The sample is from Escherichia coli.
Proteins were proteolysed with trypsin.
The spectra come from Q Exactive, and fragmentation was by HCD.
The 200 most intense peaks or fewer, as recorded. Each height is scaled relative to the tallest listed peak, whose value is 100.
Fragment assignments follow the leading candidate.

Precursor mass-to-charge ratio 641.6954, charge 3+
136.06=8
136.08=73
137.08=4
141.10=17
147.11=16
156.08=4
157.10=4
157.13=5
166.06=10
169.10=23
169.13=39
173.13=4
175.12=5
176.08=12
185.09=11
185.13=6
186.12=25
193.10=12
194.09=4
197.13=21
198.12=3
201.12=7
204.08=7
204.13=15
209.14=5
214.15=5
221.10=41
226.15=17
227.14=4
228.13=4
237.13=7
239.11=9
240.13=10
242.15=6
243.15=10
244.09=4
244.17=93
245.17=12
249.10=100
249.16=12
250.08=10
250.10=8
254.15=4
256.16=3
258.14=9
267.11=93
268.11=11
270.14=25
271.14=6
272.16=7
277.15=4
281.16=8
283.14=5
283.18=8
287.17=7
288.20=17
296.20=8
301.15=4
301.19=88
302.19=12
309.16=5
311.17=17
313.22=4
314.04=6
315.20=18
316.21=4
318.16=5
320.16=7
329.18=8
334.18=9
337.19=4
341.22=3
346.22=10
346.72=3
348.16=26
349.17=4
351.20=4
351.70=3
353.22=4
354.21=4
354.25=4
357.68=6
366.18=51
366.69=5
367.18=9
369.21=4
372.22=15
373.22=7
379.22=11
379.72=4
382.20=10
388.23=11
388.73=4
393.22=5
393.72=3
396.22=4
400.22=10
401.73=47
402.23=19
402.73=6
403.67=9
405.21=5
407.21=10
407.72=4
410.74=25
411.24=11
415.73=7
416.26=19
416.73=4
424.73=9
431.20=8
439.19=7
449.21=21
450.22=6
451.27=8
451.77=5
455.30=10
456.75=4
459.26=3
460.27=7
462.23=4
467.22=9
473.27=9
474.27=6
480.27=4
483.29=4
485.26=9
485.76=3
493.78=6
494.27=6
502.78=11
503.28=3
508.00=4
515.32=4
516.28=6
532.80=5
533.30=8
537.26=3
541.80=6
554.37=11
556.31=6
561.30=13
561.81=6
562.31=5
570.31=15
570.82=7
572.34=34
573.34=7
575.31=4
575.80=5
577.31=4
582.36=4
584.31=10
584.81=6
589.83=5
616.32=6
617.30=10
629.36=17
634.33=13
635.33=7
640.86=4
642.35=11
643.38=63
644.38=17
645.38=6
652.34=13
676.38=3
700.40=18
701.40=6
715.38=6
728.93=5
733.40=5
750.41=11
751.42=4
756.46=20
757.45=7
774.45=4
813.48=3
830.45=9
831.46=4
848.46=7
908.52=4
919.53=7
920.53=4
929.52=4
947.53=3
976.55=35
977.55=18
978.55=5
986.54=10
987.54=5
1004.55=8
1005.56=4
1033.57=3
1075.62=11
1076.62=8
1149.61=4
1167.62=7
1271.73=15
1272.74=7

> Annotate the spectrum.
Imm-Y = 136.08, Imm-Y 13C = 137.08, int. AP-CO = 141.10, y1+ = 147.11, int. VG = 157.10, int. IA-CO = 157.13, int. AP = 169.10, int. PV-CO = 169.13, int. VT-CO = 173.13, int. IA = 185.13, int. PV = 197.13, int. VT = 201.12, int. HV-CO = 209.14, y2-H2O+ = 226.15, y2-NH3+ = 227.14, int. AGV = 228.13, int. HV = 237.13, a2+ = 239.11, int. GVT-H2O = 240.13, int. IAG = 242.15, y2+ = 244.17, y2+ 13C = 245.17, b2-H2O+ = 249.10, y5-H2O++ = 249.16, b2-H2O+ 13C = 250.10, int. VVG = 256.16, int. GVT = 258.14, b2+ = 267.11, b2+ 13C = 268.11, int. TAP = 270.14, int. YI = 277.15, int. K[Carbamidomethyl]P = 283.18, int. TK[Carbamidomethyl] = 287.17, int. PVV = 296.20, y3+ = 315.20, y3+ 13C = 316.21, b5-NH3++ = 318.16, int. AGVT = 329.18, int. GYI = 334.18, int. IAGV = 341.22, b3-H2O+ = 348.16, b3-H2O+ 13C = 349.17, int. PVVG = 353.22, b3+ = 366.18, b6-NH3++ = 366.69, b3+ 13C = 367.18, int. VTAP = 369.21, int. GYIA = 405.21, b7-H2O++ = 415.73, b7++ = 424.73, b4-H2O+ = 449.21, b4-H2O+ 13C = 450.22, y9++ = 460.27, b4+ = 467.22, int. VTK[Carbamidomethyl]P = 483.29, b9-H2O++ = 493.78, b9-H2O++ 13C = 494.27, b9++ = 502.78, b9++ 13C = 503.28, y5+ = 515.32, y6+ = 572.34, y6+ 13C = 573.34, b10-H2O++ = 575.31, b10-NH3++ = 575.80, b10++ = 584.31, b10++ 13C = 584.81, int. PVVGYI = 629.36, b5-H2O+ = 634.33, b5-H2O+ 13C = 635.33, y7+ = 643.38, y7+ 13C = 644.38, b5+ = 652.34, b12++ = 676.38, y14++ = 728.93, y8+ = 756.46, b7-H2O+ = 830.45, b7-H2O+ 13C = 831.46, b7+ = 848.46, y9+ = 919.53, y9+ 13C = 920.53, b8-H2O+ = 929.52, b8+ = 947.53, y10+ = 976.55, y10+ 13C = 977.55, y10+ 13C2 = 978.55, b9-H2O+ = 986.54, b9-H2O+ 13C = 987.54, b9+ = 1004.55, y11+ = 1075.62, y11+ 13C = 1076.62, b10-H2O+ = 1149.61, b10+ = 1167.62, y13+ = 1271.73, y13+ 13C = 1272.74

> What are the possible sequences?
1. EHVTK[Carbamidomethyl]PVVGYIAGVTAPK (prob. 90%)

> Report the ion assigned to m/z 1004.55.
m/z: 1004.55 | Ion: b9+ | Description: the first 9 residues (EHVTKPVVG), charge 1+

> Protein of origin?
Succinate--CoA ligase [ADP-forming] subunit alpha (sucD, P0AGF1), residues 224 to 241.

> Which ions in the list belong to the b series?
b2, b3, b4, b5, b7, b8, b9, b10 and b12.